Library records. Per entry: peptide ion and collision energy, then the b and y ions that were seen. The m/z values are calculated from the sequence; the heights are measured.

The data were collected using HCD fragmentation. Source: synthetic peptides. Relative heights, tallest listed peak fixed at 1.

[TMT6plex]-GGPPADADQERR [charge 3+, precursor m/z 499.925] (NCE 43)
```text
#1 166.114 / 0.230 <y2(2+)>
#2 175.119 / 0.340 <y1>
#3 230.635 / 0.020 <y3(2+)>
#4 287.192 / 0.060 <b1>
#5 294.664 / 0.290 <y4(2+)>
#6 331.220 / 0.040 <y2>
#7 344.213 / 1.000 <b2>
#8 387.696 / 0.260 <y6(2+)>
#9 441.266 / 0.130 <b3>
#10 445.210 / 0.020 <y7(2+)>
#11 460.263 / 0.020 <y3>
#12 529.255 / 0.050 <y9(2+)>
#13 577.781 / 0.040 <y10(2+)>
#14 588.321 / 0.050 <y4>
#15 606.292 / 0.030 <y11(2+)>
#16 609.356 / 0.060 <b5>
#17 703.348 / 0.020 <y5>
#18 724.383 / 0.200 <b6>
#19 774.385 / 0.030 <y6>
#20 795.420 / 0.010 <b7>
#21 910.447 / 0.040 <b8>
```

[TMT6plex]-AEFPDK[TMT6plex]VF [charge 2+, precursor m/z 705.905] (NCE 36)
```text
#1 166.086 / 0.050 <y1>
#2 301.207 / 0.340 <b1>
#3 430.250 / 1.000 <b2>
#4 573.832 / 0.400 <b6(2+)>
#5 577.318 / 0.640 <b3>
#6 622.413 / 0.840 <y3>
#7 674.371 / 0.070 <b4>
#8 737.440 / 0.060 <y4>
#9 789.398 / 0.810 <b5>
#10 834.492 / 0.720 <y5>
#11 981.561 / 0.270 <y6>
#12 1110.603 / 0.160 <y7>
```

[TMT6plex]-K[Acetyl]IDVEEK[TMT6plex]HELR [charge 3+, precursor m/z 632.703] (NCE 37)
```text
#1 175.119 / 0.940 <y1>
#2 288.203 / 1.000 <y2>
#3 314.697 / 0.060 <b3(2+)>
#4 400.276 / 0.540 <b1>
#5 417.246 / 0.060 <y3>
#6 456.285 / 0.250 <y5(2+)>
#7 493.274 / 0.030 <b6(2+)>
#8 513.360 / 0.110 <b2>
#9 520.806 / 0.210 <y6(2+)>
#10 554.305 / 0.120 <y4>
#11 585.327 / 0.050 <y7(2+)>
#12 628.387 / 0.770 <b3>
#13 634.862 / 0.830 <y8(2+)>
#14 671.903 / 0.410 <b7(2+)>
#15 692.375 / 0.120 <y9(2+)>
#16 727.455 / 0.160 <b4>
#17 740.432 / 0.210 <b8(2+)>
#18 748.917 / 0.220 <y10(2+)>
#19 804.953 / 0.350 <b9(2+)>
#20 856.498 / 0.160 <b5>
#21 861.496 / 0.270 <b10(2+)>
#22 985.540 / 0.120 <b6>
#23 1169.648 / 0.050 <y7>
```

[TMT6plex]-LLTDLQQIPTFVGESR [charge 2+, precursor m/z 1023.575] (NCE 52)
```text
#1 175.119 / 0.350 <y1>
#2 262.151 / 0.410 <y2>
#3 343.254 / 1.000 <b1>
#4 391.194 / 0.010 <y3>
#5 448.215 / 0.050 <y4>
#6 456.338 / 0.300 <b2>
#7 547.283 / 0.030 <y5>
#8 557.386 / 0.090 <b3>
#9 672.413 / 0.720 <b4>
#10 694.352 / 0.030 <y6>
#11 785.497 / 0.090 <b5>
#12 892.452 / 0.030 <y8>
#13 913.556 / 0.060 <b6>
```

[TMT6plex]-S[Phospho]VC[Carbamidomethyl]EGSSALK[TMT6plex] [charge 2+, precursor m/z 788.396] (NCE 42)
```text
#1 376.276 / 1.000 <y1>
#2 397.169 / 0.250 <b1>
#3 489.360 / 0.400 <y2>
#4 560.397 / 0.240 <y3>
#5 647.429 / 0.220 <y4>
#6 656.268 / 0.020 <b3>
#7 734.461 / 0.120 <y5>
#8 785.310 / 0.020 <b4>
#9 791.482 / 0.300 <y6>
#10 920.525 / 0.120 <y7>
#11 1080.556 / 0.120 <y8>
#12 1179.624 / 0.050 <y9>
```

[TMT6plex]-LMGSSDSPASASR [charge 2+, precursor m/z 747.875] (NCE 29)
```text
#1 175.119 / 0.190 <y1>
#2 262.151 / 0.030 <y2>
#3 333.188 / 0.030 <y3>
#4 343.254 / 0.450 <b1>
#5 420.220 / 0.030 <y4>
#6 474.295 / 0.230 <b2>
#7 491.257 / 0.010 <y5>
#8 531.316 / 0.060 <b3>
#9 588.310 / 0.080 <y6>
#10 618.348 / 0.050 <b4>
#11 675.342 / 1.000 <y7>
#12 705.380 / 0.040 <b5>
#13 790.369 / 0.030 <y8>
#14 820.407 / 0.730 <b6>
#15 877.401 / 0.040 <y9>
#16 907.439 / 0.150 <b7>
#17 964.433 / 0.040 <y10>
#18 1021.454 / 0.130 <y11>
#19 1075.529 / 0.050 <b9>
#20 1152.495 / 0.200 <y12>
#21 1162.561 / 0.030 <b10>
#22 1233.598 / 0.020 <b11>
#23 1320.630 / 0.030 <b12>
```

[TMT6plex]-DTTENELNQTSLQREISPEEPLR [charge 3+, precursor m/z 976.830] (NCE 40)
```text
#1 175.119 / 0.780 <y1>
#2 288.203 / 0.030 <y2>
#3 345.197 / 0.460 <b1>
#4 370.701 / 0.010 <y6(2+)>
#5 385.256 / 1.000 <y3>
#6 446.245 / 0.160 <b2>
#7 514.298 / 0.410 <y4>
#8 547.292 / 0.180 <b3>
#9 613.330 / 0.020 <y10(2+)>
#10 676.335 / 0.380 <b4>
#11 733.902 / 0.030 <y12(2+)>
#12 740.394 / 0.280 <y6>
#13 777.418 / 0.040 <y13(2+)>
#14 790.378 / 0.370 <b5>
#15 827.426 / 0.300 <y7>
#16 827.942 / 0.030 <y14(2+)>
#17 891.971 / 0.030 <y15(2+)>
#18 919.421 / 0.730 <b6>
#19 930.468 / 0.060 <b14(2+)>
#20 940.510 / 0.260 <y8>
#21 948.992 / 0.050 <y16(2+)>
#22 994.990 / 0.090 <b15(2+)>
#23 1005.534 / 0.120 <y17(2+)>
#24 1032.505 / 0.270 <b7>
#25 1051.532 / 0.130 <b16(2+)>
#26 1069.552 / 0.200 <y9>
#27 1070.056 / 0.030 <y18(2+)>
#28 1095.048 / 0.100 <b17(2+)>
#29 1127.077 / 0.110 <y19(2+)>
#30 1146.548 / 0.200 <b8>
#31 1191.598 / 0.050 <y20(2+)>
#32 1208.095 / 0.150 <b19(2+)>
#33 1242.122 / 0.060 <y21(2+)>
#34 1272.617 / 0.100 <b20(2+)>
#35 1274.606 / 0.090 <b9>
#36 1292.646 / 0.150 <y22(2+)>
#37 1375.654 / 0.030 <b10>
#38 1377.685 / 0.070 <b22(2+)>
```

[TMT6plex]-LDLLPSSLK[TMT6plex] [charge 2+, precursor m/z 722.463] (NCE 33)
```text
#1 343.254 / 0.210 <b1>
#2 376.276 / 0.210 <y1>
#3 380.742 / 0.010 <y5(2+)>
#4 458.281 / 0.610 <b2>
#5 489.360 / 0.050 <y2>
#6 571.365 / 0.430 <b3>
#7 576.392 / 0.050 <y3>
#8 663.424 / 0.040 <y4>
#9 684.449 / 0.800 <b4>
#10 760.477 / 1.000 <y5>
#11 781.502 / 0.010 <b5>
#12 868.534 / 0.010 <b6>
#13 873.561 / 0.110 <y6>
#14 955.566 / 0.010 <b7>
#15 986.645 / 0.140 <y7>
#16 1068.650 / 0.020 <b8>
#17 1101.672 / 0.070 <y8>
```